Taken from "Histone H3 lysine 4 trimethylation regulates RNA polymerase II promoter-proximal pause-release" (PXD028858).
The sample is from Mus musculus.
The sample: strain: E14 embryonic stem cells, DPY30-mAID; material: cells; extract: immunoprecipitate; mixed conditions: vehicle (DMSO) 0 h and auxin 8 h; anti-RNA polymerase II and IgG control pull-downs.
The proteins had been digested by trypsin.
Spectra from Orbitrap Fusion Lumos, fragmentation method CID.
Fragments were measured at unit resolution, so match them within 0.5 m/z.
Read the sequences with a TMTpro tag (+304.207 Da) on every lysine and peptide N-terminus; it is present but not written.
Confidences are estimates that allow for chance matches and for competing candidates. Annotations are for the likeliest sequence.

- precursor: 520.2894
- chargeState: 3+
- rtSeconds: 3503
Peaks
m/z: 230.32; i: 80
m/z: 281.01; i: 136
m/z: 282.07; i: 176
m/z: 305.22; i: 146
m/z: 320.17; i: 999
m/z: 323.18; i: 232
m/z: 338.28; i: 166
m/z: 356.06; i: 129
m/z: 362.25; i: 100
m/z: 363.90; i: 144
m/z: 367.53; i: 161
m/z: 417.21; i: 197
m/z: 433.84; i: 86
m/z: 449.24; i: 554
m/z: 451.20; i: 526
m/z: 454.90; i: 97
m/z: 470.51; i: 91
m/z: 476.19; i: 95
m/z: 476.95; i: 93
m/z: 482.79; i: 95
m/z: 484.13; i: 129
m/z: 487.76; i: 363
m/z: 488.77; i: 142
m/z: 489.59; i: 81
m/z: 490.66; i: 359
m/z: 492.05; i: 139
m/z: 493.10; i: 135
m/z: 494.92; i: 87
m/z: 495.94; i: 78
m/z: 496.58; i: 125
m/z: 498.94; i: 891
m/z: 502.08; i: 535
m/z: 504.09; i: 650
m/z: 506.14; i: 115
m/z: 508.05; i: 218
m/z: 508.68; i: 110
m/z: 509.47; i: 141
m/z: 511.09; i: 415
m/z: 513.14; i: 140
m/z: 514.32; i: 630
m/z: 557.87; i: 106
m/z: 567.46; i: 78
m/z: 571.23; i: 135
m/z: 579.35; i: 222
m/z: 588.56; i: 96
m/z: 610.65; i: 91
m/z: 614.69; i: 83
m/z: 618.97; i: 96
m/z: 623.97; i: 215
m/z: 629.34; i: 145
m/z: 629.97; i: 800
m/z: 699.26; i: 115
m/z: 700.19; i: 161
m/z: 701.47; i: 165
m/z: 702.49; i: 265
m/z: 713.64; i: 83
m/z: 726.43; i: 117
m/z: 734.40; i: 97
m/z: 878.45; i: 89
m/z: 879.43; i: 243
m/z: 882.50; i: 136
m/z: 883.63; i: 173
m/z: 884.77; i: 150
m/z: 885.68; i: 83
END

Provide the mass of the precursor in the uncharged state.
Neutral mass = 3 × (m/z − 1.00728) = 1557.846 Da.

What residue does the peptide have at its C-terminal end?
Lysine, written K.

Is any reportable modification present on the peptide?
Yes, the following: oxidation on M5.

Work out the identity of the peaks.
451.20 [y1] | 579.35 [y2] | 726.43 [y3] | 494.92 [y5++] | 571.23 [b2] | 734.40 [b3] | 417.21 [b4++] | 490.66 [b5++] | 514.32 [precursor-H2O+++]

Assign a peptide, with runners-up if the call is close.
1. EHYVM(ox)QK	0.99

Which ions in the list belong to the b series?
b2, b3, b4 and b5.

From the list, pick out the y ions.
y1, y2, y3 and y5.

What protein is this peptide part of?
HAUS augmin-like complex, subunit 6 (Haus6, Q6NV99), residues 182 to 188; the same sequence is also encoded elsewhere (other genes: 1).

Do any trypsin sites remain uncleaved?
Count: 0.